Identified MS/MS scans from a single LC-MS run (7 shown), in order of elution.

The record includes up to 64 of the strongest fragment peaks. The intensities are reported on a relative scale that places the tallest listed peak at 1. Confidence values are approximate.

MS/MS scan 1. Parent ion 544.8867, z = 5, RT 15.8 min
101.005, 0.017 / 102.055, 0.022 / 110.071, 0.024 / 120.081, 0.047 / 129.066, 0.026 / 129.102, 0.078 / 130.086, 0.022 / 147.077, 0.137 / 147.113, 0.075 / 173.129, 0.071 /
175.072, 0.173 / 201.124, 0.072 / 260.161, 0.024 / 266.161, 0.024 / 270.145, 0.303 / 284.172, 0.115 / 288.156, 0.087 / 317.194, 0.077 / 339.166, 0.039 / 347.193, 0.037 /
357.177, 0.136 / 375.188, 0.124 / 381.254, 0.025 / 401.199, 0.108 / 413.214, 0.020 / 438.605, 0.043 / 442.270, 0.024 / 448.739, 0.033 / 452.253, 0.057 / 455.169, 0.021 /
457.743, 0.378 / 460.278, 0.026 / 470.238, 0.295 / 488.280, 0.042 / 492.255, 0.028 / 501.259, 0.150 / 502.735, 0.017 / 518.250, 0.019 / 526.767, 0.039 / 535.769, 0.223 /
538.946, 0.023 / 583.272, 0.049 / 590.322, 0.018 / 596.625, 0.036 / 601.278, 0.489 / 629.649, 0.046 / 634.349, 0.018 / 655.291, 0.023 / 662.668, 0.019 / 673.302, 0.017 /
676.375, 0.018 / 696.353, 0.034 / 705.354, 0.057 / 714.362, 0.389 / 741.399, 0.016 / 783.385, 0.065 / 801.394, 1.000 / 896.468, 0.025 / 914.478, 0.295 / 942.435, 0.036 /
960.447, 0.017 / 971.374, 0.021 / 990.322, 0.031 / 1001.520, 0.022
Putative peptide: KVATSFTVVTGHEAGDKTEKEMQVK - 90%
Neutral mass: 2719.397 Da
Fragment annotation:
102.055 imm E
110.071 imm H
120.081 imm F
129.102 y1-H2O+
130.086 y1-NH3+
147.113 y1+
596.625 y16+++
629.649 y17+++
634.349 b6+
662.668 y18+++
696.353 b20+++

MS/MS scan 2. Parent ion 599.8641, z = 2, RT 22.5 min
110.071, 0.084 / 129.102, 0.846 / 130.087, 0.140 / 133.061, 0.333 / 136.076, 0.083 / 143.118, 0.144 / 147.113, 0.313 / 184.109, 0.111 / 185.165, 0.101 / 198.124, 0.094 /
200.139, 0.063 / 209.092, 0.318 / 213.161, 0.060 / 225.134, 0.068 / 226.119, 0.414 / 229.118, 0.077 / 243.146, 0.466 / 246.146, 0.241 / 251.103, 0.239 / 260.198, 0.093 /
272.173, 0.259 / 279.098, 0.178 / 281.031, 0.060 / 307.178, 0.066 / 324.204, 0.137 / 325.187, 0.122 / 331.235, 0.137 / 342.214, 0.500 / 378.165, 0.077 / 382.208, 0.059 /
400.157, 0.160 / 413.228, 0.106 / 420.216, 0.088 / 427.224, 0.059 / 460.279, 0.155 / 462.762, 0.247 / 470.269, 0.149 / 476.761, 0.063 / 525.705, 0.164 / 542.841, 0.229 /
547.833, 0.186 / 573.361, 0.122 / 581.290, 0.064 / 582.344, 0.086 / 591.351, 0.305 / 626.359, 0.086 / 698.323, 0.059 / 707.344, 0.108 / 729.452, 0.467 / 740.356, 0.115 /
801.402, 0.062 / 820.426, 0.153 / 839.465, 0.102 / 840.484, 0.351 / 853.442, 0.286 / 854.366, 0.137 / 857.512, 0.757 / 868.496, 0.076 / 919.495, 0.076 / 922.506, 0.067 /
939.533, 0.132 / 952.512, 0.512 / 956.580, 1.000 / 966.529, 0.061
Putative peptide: NKVQGVIEALK - 99%
Neutral mass: 1197.714 Da
Fragment annotation:
129.102 y1-H2O+
130.087 y1-NH3+
147.113 y1+
185.165 int. VI-CO
213.161 int. VI
225.134 b2-H2O+
226.119 b2-NH3+
243.146 b2+
260.198 y2+
324.204 b3-H2O+
325.187 b3-NH3+
331.235 y3+
342.214 b3+
460.279 y4+
470.269 b4+
542.841 y10++
573.361 y5+
591.351 precursor-NH3++
626.359 b6+
729.452 y7+
840.484 y8-NH3+
857.512 y8+
868.496 b8+
922.506 b9-NH3+
939.533 b9+
956.580 y9+

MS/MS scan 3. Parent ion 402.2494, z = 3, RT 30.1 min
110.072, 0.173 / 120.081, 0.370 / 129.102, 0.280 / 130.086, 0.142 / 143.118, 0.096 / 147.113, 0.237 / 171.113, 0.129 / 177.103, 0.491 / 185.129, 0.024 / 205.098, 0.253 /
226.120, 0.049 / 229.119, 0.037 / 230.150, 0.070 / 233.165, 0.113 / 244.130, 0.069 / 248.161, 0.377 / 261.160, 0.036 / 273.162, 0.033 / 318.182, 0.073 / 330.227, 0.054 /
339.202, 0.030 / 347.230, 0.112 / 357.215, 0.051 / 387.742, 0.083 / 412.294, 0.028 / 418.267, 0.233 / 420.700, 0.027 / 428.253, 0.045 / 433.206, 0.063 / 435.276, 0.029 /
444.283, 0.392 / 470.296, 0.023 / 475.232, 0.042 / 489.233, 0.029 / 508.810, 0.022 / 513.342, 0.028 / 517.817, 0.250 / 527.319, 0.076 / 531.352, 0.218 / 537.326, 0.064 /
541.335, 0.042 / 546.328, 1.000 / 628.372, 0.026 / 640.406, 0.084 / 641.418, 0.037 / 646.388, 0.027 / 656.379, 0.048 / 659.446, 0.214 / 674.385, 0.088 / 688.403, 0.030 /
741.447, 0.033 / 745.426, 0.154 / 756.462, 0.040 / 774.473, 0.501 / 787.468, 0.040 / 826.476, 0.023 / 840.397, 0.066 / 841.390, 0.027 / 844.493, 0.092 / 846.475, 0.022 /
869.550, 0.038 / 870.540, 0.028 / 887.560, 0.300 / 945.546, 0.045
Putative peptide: IGFLDKLAVTK - 99%
Neutral mass: 1203.726 Da
Fragment annotation:
120.081 imm F
129.102 y1-H2O+
130.086 y1-NH3+
143.118 a2+
147.113 y1+
171.113 b2+
177.103 int. GF-CO
185.129 int. LA
205.098 int. GF
229.119 int. LD
230.150 y2-H2O+
233.165 int. FL-CO
244.130 int. DK
248.161 y2+
261.160 int. FL
318.182 b3+
330.227 y6++
347.230 y3+
357.215 int. LDK
387.742 y7++
412.294 int. KLAV
418.267 y4+
428.253 int. DKLA
433.206 int. GFLD
435.276 y8-H2O++
444.283 y8++
470.296 int. LDKL
508.810 y9-H2O++
513.342 y5-H2O+
517.817 y9++
531.352 y5+
537.326 y10-H2O++
546.328 y10++
656.379 b6-H2O+
659.446 y6+
674.385 b6+
756.462 y7-H2O+
774.473 y7+
787.468 b7+
869.550 y8-H2O+
887.560 y8+

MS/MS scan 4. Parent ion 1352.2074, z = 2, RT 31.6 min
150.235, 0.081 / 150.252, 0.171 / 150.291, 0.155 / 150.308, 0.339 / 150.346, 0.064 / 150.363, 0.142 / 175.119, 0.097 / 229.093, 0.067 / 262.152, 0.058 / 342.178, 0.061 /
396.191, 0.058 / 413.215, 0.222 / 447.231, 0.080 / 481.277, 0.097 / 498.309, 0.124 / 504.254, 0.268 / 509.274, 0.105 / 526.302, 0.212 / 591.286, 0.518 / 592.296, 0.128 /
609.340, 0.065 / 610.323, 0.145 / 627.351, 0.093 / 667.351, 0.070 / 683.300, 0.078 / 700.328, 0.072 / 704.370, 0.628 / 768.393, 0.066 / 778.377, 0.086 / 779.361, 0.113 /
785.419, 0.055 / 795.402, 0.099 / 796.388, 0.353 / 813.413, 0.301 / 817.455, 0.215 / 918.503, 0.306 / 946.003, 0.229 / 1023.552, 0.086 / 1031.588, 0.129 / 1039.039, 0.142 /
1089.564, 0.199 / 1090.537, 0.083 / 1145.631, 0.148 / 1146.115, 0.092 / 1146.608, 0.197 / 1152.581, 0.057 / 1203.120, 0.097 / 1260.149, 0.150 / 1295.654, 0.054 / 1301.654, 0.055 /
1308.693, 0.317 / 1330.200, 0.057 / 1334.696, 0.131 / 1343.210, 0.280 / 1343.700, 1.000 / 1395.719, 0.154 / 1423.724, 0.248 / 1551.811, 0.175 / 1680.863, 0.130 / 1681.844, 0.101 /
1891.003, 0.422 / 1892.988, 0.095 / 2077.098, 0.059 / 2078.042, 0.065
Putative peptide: LANNLTGEPIEKDYNLTILSGGQSR - 99%
Neutral mass: 2702.400 Da
Fragment annotation:
175.119 y1+
229.093 int. NN
262.152 y2+
342.178 int. NNL
396.191 b4-NH3+
413.215 b4+
447.231 y4+
498.309 a5+
504.254 y5+
509.274 b5-NH3+
526.302 b5+
591.286 y6+
609.340 b6-H2O+
610.323 b6-NH3+
627.351 b6+
667.351 b7-NH3+
704.370 y7+
785.419 a8+
795.402 b8-H2O+
796.388 b8-NH3+
813.413 b8+
817.455 y8+
918.503 y9+
946.003 y17++
1023.552 b10+
1031.588 y10+
1039.039 y19++
1089.564 y20++
1145.631 y11+
1146.115 y21++
1146.608 y21++ isotope
1152.581 b11+
1203.120 y22++
1260.149 y23++
1295.654 y24++
1308.693 y12+
1343.210 precursor-H2O++
1343.700 precursor-NH3++
1395.719 b13+
1423.724 y13+
1551.811 y14+
1680.863 y15+
1891.003 y17+

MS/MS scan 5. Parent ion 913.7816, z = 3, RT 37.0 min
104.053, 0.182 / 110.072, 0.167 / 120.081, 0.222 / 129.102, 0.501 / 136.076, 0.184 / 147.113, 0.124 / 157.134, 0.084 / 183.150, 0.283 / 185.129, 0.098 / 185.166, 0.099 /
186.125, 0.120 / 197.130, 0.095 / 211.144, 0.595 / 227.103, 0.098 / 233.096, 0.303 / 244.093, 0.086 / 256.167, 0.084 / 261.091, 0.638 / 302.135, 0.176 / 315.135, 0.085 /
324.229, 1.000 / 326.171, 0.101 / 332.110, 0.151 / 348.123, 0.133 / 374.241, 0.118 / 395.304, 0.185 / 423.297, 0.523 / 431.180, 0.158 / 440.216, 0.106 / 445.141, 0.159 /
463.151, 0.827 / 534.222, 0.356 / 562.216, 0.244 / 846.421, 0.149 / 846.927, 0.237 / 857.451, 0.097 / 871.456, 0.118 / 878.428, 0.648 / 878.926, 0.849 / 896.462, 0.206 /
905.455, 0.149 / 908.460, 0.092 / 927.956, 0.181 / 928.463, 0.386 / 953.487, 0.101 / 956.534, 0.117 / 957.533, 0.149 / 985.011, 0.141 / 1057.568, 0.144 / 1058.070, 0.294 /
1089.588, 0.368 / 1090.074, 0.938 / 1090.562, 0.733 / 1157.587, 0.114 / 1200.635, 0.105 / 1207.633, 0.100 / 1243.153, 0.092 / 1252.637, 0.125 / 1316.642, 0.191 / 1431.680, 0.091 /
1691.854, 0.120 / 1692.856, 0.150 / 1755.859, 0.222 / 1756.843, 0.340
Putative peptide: MESDVPLIVPEVNPEHFGM(+15.99)LDVQK - 90%
Neutral mass: 2738.323 Da
Fragment annotation:
104.053 imm M
110.072 imm H
120.081 imm F
129.102 y1-H2O+
147.113 y1+
233.096 a2+
261.091 b2+
302.135 int. SDV
324.229 int. PLI
326.171 int. VPE
332.110 int. ESD
348.123 b3+
374.241 y3+
423.297 int. VPLI
431.180 int. ESDV
440.216 int. PEVN
445.141 b4-H2O+
463.151 b4+
534.222 a5+
562.216 b5+
846.421 y15-CH4SO++
846.927 y15-CH4SO++ isotope
878.428 y15++
878.926 y15++ isotope
927.956 y16++
928.463 y16++ isotope
953.487 y8+
1057.568 y19-CH4SO++
1058.070 y19-CH4SO++ isotope
1089.588 y19++
1252.637 y11-CH4SO+
1316.642 y11+
1691.854 y15-CH4SO+
1692.856 y15-CH4SO+ isotope
1755.859 y15+

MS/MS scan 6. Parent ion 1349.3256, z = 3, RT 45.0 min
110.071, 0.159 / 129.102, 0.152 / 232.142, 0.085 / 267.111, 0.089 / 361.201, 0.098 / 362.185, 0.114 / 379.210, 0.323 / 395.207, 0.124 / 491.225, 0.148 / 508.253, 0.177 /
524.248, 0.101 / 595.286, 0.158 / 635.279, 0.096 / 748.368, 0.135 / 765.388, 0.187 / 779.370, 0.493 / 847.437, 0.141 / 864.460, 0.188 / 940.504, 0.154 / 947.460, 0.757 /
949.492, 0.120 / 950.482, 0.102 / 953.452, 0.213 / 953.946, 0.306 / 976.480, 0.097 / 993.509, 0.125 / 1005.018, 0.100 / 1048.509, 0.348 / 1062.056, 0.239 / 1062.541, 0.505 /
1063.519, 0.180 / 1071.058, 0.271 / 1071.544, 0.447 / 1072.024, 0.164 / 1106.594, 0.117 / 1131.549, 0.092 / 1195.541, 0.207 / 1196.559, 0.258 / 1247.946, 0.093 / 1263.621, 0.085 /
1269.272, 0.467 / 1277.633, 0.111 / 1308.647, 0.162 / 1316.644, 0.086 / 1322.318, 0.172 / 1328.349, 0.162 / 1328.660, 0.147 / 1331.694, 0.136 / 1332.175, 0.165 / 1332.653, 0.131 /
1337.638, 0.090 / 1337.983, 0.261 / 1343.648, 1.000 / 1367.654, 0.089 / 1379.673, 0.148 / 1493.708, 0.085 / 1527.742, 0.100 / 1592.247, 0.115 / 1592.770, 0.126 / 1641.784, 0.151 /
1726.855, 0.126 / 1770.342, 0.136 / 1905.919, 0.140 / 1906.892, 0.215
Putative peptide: QLHESGLVELYDLSAKLEDPEWNALM(+15.99)TPAPSAEYGR - 99%
Neutral mass: 4044.955 Da
Fragment annotation:
110.071 imm H
232.142 y2+
267.111 int. HE
361.201 b3-H2O+
362.185 b3-NH3+
379.210 b3+
395.207 y3+
491.225 b4-NH3+
508.253 b4+
524.248 y4+
595.286 b5+
635.279 b6-NH3+
748.368 b7-NH3+
765.388 b7+
779.370 y7+
847.437 b8-NH3+
864.460 b8+
940.504 b17-NH3++
947.460 y9+
953.452 y17++
953.946 y17++ isotope
976.480 b9-NH3+
993.509 b9+
1005.018 b18-NH3++
1048.509 y10+
1062.541 b19-NH3++
1071.058 b19++
1106.594 b10+
1131.549 y11-CH4SO+
1195.541 y11+
1343.648 precursor-NH3+++
1367.654 b12-NH3+
1379.673 y13+
1493.708 y14+

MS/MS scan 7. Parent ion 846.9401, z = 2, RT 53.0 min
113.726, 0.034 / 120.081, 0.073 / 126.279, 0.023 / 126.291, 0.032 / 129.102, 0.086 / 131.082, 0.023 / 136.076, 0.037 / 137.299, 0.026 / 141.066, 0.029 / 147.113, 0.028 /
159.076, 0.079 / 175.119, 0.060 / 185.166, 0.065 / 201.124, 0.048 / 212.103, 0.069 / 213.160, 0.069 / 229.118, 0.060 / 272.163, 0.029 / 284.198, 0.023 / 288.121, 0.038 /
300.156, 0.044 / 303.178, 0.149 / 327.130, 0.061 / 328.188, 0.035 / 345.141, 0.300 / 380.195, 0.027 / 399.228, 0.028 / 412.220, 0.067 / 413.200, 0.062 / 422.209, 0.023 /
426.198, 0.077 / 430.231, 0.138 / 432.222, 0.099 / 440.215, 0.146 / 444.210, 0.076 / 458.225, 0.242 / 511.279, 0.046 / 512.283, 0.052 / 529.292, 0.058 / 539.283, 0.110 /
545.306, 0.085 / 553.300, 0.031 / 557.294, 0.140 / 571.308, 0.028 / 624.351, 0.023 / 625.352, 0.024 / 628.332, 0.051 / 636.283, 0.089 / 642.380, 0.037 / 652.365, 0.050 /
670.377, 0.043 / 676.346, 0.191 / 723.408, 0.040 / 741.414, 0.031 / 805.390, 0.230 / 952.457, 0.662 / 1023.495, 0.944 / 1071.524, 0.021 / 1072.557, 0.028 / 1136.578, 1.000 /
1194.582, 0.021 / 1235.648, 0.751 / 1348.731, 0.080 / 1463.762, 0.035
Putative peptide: GTADIVLAFEMLEGAR - 99%
Neutral mass: 1691.866 Da
Fragment annotation:
120.081 imm F
131.082 a2+
141.066 b2-H2O+
159.076 b2+
175.119 y1+
185.166 int. IV-CO
201.124 int. DI-CO
212.103 b3-H2O+
213.160 int. IV
229.118 int. DI
284.198 int. VLA
288.121 int. TAD
300.156 int. ADI
303.178 y3+
327.130 b4-H2O+
328.188 int. DIV
345.141 b4+
430.231 a5+
432.222 y4+
440.215 b5-H2O+
458.225 b5+
539.283 b6-H2O+
545.306 y5+
557.294 b6+
642.380 a7+
652.365 b7-H2O+
670.377 b7+
676.346 y6+
723.408 b8-H2O+
741.414 b8+
805.390 y7+
952.457 y8+
1023.495 y9+
1136.578 y10+
1235.648 y11+
1348.731 y12+
1463.762 y13+

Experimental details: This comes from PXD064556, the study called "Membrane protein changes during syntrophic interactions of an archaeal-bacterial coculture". The study's record names Nitratidesulfovibrio vulgaris str. Hildenborough and Methanococcus maripaludis S2. Conditions of this sample: treatment: monoculture; material: whole cells; medium: CCMA medium, anaerobic, 37 °C; time: stationary phase. Protein digestion was performed with trypsin. Instrument = Orbitrap Exploris 480; fragmentation = HCD.